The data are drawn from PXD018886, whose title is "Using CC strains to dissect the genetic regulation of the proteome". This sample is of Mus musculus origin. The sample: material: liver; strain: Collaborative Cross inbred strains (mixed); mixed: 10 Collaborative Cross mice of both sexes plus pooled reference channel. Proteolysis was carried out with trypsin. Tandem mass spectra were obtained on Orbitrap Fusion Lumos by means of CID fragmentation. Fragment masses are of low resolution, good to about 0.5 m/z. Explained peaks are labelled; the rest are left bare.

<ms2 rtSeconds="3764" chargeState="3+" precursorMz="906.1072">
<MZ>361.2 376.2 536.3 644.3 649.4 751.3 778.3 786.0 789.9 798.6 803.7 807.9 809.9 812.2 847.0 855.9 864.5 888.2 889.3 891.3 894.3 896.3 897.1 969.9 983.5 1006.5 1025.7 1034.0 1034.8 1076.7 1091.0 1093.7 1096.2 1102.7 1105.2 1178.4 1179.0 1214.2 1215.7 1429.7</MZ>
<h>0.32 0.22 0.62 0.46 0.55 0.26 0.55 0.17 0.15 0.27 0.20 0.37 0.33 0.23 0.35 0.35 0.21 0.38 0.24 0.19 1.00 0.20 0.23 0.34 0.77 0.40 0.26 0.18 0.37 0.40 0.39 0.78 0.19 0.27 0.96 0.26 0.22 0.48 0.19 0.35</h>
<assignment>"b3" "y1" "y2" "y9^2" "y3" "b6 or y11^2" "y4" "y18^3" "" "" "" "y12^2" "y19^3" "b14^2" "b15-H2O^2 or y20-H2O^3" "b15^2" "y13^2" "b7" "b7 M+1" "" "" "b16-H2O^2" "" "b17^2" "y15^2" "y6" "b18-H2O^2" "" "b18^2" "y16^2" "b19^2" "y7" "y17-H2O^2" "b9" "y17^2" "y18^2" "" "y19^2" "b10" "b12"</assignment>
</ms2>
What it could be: {"C[Carbamidomethyl]EAFGWHTIIVDGHSVEELC[Carbamidomethyl]K[TMT6plex]": 0.99}
Theoretical neutral mass: 2715.2988 Da | Intensity explained: 83% | Bonds covered: 16 of 20 | Protein: Transketolase (Tkt, P40142) | Location: 206-226 | Taxon: Mus musculus | Order not shown by the fragments: C1-E2, V11-D12, G13-H14, V16-E17